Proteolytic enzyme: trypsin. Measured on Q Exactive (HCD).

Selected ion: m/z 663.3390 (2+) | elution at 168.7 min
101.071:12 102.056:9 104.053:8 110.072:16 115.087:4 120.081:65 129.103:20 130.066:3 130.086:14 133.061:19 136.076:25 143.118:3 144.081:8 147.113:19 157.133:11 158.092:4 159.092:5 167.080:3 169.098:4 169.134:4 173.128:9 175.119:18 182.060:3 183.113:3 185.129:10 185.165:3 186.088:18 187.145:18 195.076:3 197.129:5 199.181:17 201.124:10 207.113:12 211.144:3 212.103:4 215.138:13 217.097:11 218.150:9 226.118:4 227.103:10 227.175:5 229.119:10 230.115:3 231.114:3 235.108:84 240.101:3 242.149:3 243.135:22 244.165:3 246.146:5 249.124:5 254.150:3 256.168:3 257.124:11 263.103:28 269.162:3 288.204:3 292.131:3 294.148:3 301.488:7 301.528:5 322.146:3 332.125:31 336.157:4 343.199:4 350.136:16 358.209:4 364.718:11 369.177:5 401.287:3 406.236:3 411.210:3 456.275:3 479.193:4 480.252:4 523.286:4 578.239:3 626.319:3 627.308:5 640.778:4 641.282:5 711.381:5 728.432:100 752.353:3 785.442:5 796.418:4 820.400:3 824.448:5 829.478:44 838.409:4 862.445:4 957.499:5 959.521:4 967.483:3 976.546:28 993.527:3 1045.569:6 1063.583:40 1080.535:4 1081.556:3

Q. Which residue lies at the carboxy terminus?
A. Arginine, R.

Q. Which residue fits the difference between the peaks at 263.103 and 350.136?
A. Peak-to-peak difference 87.033; matches serine (S), residue mass 87.032.

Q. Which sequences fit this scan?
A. DFSFTPTEILR, 0.99

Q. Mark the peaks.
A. {"175.119": "y1", "288.204": "y2", "401.287": "y3", "728.432": "y6", "364.718": "y6^2+", "829.478": "y7", "976.546": "y8", "1063.583": "y9", "263.103": "b2", "350.136": "b3", "158.092": "y1-17", "406.236": "y7-18^2+", "959.521": "y8-17", "1045.569": "y9-18", "523.286": "y9-18^2+", "332.125": "b3-18", "479.193": "b4-18", "235.108": "a2", "199.181": "internal IL-28", "215.138": "internal EI-28", "227.175": "internal IL", "231.114": "internal FT-18", "243.135": "internal EI", "249.124": "internal FT", "336.157": "internal SFT", "102.056": "immonium E", "120.081": "immonium F"}

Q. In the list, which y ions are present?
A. y1, y2, y3, y6, y7, y8 and y9.

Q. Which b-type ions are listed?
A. b2 and b3.

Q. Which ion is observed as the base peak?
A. mz=728.432; ion=y6; description=the last 6 residues (PTEILR), charge 1+

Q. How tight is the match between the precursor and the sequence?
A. -2.2 ppm, based on a calculated m/z of 663.3404.